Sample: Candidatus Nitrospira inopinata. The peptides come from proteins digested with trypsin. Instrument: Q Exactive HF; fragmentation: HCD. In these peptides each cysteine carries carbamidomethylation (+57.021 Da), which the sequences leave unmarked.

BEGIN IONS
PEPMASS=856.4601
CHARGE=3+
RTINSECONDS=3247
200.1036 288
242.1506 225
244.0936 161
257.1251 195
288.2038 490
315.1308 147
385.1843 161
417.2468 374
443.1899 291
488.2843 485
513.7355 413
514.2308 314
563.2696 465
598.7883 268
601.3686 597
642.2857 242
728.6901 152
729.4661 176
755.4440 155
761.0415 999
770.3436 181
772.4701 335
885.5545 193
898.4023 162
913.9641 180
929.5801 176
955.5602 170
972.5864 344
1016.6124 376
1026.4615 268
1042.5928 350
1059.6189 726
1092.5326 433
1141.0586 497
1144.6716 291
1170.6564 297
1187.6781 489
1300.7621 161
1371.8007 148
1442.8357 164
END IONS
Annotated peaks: {"200.1036": "b2", "242.1506": "internal LQ", "244.0936": "internal NE", "257.1251": "internal QQ", "288.2038": "y2", "315.1308": "internal NEA", "385.1843": "internal QQQ", "417.2468": "y3", "443.1899": "b4", "488.2843": "y4", "514.2308": "b5", "601.3686": "y5", "642.2857": "b6", "755.4440": "y6-NH3", "770.3436": "b7", "772.4701": "y6", "885.5545": "y7", "898.4023": "b8", "955.5602": "y8-NH3", "972.5864": "y8", "1026.4615": "b9", "1042.5928": "y9-NH3", "1059.6189": "y9", "1170.6564": "y10-NH3", "1187.6781": "y10", "1300.7621": "y11", "1371.8007": "y12", "1442.8357": "y13"}
Assignment: AQNEAQQQQVAALQSSLK(+43.01)LAELR
Certainty: 0.90
Elemental formula: C107H183N35O38 | Calculated mass: 2566.3463 Da | Bond coverage: 19 of 22 | From protein: Outer membrane protein OprM (oprM, A0A0S4KS28) | Protein positions: 388-410 | Taxon: Candidatus Nitrospira | Measured neutral mass: 2566.358 Da | Order taken from the database: A1-Q2, N3-E4, L22-R23